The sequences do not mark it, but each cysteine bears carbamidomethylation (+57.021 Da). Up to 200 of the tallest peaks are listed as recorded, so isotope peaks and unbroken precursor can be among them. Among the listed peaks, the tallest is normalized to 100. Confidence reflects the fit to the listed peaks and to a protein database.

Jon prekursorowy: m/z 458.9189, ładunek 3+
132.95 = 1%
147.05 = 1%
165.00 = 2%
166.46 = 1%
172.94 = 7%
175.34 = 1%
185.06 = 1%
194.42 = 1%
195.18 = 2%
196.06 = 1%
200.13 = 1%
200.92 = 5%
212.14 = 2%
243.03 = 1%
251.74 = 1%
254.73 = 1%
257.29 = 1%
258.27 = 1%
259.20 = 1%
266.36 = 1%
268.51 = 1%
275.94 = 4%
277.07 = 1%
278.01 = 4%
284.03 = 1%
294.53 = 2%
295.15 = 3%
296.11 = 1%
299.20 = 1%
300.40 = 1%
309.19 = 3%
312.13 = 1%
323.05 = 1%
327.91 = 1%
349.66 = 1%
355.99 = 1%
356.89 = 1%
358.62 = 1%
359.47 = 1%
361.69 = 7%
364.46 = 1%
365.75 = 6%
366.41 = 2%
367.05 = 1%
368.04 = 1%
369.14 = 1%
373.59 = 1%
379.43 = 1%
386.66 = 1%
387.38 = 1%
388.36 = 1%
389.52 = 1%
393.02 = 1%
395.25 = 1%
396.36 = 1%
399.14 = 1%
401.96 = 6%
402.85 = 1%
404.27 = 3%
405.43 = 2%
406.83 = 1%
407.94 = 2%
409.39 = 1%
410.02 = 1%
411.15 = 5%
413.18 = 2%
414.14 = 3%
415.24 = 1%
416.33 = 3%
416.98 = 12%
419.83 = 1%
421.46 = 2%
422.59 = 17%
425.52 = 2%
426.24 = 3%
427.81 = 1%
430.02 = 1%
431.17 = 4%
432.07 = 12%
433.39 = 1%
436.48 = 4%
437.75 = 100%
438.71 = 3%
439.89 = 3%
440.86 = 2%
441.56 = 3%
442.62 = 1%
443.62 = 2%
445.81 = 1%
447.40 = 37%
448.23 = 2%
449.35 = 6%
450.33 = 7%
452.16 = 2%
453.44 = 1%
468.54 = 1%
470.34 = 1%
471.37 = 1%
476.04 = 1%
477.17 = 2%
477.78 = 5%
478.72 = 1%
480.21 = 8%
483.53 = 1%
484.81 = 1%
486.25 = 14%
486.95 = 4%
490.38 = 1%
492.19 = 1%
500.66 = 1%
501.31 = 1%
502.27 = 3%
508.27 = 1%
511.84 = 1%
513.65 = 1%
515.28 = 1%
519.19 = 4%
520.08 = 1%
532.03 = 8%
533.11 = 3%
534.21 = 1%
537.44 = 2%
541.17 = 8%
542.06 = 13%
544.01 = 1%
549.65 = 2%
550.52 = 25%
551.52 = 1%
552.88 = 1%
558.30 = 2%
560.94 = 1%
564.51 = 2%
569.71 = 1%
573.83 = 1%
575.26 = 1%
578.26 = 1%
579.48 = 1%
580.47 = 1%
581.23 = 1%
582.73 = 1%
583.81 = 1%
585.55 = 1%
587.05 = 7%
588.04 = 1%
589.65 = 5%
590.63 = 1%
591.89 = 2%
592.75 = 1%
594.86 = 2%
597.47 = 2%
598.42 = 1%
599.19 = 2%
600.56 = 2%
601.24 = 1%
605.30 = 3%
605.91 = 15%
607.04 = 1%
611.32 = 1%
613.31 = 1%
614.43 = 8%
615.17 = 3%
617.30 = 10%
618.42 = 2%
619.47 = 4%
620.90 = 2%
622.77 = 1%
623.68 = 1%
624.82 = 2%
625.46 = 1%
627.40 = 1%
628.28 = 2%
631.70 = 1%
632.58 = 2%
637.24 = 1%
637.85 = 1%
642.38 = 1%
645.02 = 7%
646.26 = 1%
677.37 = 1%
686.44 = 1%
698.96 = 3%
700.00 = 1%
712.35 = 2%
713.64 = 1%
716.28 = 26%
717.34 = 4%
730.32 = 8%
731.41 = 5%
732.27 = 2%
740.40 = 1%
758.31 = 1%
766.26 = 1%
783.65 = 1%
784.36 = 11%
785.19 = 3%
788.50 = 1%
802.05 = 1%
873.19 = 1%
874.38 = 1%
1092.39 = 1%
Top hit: M(ox)QQQILDKNIK
Reliability: 50%
Next best: M(ox)QQQILDKNLK (prob. 50%)
Precursor neutral mass: 1373.735 Da
Ion assignments under the best match: 550.52 [y9 2+] | 422.59 [y7 2+] | 605.91 [b10-H2O 2+ or y10-NH3 2+] | 486.25 [y8 2+] | 617.30 [y5] | 541.17 [y9-H2O 2+] | 532.03 [b4] | 730.32 [y6] | 365.75 [y6 2+] | 731.41 [y6 13C] | 275.94 [b2] | 533.11 [b4 13C] | 502.27 [y4] | 309.19 [y5 2+] | 558.30 [b9 2+] | 618.42 [y5 13C]

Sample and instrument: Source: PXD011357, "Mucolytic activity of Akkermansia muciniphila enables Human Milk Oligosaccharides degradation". Material from Akkermansia muciniphila ATCC BAA-835 was analysed. Conditions of this sample: strain: Muc T (ATCC BAA-835); material: cells; genotype: wild type; medium: basal medium with 0.5% purified mucin; time: 15 h. The proteins were cleaved with trypsin. MS/MS on LTQ Orbitrap, fragmentation by CID. Fragment m/z values are accurate only to about 0.5.